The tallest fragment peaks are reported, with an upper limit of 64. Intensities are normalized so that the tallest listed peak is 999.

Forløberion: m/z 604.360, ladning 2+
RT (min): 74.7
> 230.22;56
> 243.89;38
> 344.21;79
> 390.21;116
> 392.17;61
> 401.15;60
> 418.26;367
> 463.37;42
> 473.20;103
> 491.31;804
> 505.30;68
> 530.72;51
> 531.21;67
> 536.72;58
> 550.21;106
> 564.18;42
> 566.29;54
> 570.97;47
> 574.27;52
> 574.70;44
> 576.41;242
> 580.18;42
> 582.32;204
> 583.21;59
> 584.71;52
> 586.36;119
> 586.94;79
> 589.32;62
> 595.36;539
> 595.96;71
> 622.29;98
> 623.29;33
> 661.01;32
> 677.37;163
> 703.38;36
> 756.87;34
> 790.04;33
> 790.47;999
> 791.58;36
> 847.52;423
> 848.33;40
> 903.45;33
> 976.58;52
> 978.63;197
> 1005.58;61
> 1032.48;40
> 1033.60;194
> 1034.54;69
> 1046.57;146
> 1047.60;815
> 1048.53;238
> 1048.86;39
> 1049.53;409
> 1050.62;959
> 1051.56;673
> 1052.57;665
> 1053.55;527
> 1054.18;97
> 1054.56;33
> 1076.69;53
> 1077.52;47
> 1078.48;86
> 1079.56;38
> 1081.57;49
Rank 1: (tmtpro)-LSTALGWR (99%)
Calculated mass: 1206.7045 Da
Cleavages seen: 4 of 7
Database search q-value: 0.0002
Order taken from the database: L1-S2, T3-A4, L5-G6
Fragment annotation:
| m/z | ion |
|---|---|
| 344.21 | y2-NH3 |
| 390.21 | a1 |
| 401.15 | y3-NH3 |
| 418.26 | y3 or b1 |
| 505.30 | b2 |
| 531.21 | y4 |
| 595.36 | p-H2O²⁺ |
| 677.37 | b4 |
| 703.38 | y6 |
| 790.47 | y7 or b5 |
| 847.52 | b6 |
| 848.33 | b6 13C |
| 1005.58 | a7 |
| 1033.60 | b7 |
| 1034.54 | b7 13C |

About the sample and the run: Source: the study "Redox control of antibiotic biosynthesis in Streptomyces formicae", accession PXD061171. Taxon: Streptomyces formicae. Sample details: material: whole-cell biomass; medium: SFM agar; time: 5 days growth. The proteins were cleaved with trypsin. Fragmentation: CID; instrument: Orbitrap Eclipse. Fragments were measured at unit resolution, so match them within 0.5 m/z.